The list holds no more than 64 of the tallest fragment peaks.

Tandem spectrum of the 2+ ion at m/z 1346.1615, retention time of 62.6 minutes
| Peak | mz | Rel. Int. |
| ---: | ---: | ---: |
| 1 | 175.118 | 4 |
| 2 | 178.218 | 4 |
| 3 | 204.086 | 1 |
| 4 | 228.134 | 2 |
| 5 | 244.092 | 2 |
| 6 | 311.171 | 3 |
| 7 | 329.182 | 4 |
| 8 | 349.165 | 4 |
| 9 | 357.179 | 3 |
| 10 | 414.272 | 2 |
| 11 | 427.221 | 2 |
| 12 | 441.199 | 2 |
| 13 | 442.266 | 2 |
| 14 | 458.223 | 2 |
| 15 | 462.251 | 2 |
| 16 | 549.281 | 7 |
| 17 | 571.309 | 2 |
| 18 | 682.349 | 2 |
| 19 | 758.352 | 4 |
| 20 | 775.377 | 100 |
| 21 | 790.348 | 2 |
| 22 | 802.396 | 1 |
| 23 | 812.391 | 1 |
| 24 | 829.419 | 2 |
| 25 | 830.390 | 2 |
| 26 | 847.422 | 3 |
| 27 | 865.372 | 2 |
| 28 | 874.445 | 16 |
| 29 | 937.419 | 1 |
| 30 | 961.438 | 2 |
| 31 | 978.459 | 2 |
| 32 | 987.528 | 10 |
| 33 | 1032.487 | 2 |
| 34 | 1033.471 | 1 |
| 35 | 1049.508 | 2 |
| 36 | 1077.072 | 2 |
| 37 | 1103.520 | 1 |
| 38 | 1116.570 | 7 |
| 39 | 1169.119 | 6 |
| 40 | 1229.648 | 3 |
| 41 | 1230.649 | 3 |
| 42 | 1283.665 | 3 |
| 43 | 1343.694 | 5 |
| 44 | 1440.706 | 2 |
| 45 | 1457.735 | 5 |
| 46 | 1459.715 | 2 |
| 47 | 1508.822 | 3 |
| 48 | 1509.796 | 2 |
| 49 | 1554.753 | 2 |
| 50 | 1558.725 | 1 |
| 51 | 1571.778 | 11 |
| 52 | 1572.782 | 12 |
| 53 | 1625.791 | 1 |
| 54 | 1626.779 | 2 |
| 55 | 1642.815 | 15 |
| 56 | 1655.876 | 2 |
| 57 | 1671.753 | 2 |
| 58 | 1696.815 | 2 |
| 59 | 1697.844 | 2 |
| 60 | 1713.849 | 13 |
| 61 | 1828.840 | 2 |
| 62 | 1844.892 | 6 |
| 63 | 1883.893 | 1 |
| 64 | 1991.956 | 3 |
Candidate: LTNLEEFMAANNNLELVPESLC(+71.04)R
Certainty: highly likely, 90%
Next best: none in contention
Modified residues: propionamide on C22
Precursor error: +1.5 ppm
Bond coverage: 19 of 22
Organism: Homo sapiens
Fragment annotation:
m/z 175.12: y1
m/z 228.13: internal NL
m/z 311.17: b3-H2O
m/z 329.18: b3
m/z 349.17: y2
m/z 357.18: internal NLE
m/z 414.27: a4
m/z 427.22: internal PESL
m/z 442.27: b4
m/z 458.22: internal TNLE
m/z 462.25: y3
m/z 549.28: y4
m/z 571.31: b5
m/z 682.35: b6-H2O
m/z 758.35: y6-NH3
m/z 775.38: y6
m/z 829.42: b7-H2O
m/z 830.39: b7-NH3
m/z 847.42: b7
m/z 874.45: y7
m/z 961.44: b8-NH3
m/z 978.46: b8
m/z 987.53: y8
m/z 1049.51: b9
m/z 1103.52: b10-NH3
m/z 1116.57: y9
m/z 1229.65: y10
m/z 1230.65: y10 M+1
m/z 1343.69: y11
m/z 1440.71: y12-NH3
m/z 1457.74: y12
m/z 1554.75: y13-NH3
m/z 1558.73: b14-NH3
m/z 1571.78: y13
m/z 1572.78: y13 M+1
m/z 1625.79: y14-NH3
m/z 1642.82: y14
m/z 1696.82: y15-NH3
m/z 1713.85: y15
m/z 1844.89: y16
m/z 1991.96: y17

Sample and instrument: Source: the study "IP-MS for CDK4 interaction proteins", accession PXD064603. organism=Homo sapiens. Recorded for this sample: strain: HEK-293T; material: cells; genotype: Flag-CDK4 overexpression; treatment: anti-Flag immunoprecipitation; time: 48 h after transfection; extract: Flag M2-agarose pull-down, SDS-PAGE. The digestion used trypsin. For these measurements the instrument was Orbitrap Fusion Lumos and fragmentation was done by HCD.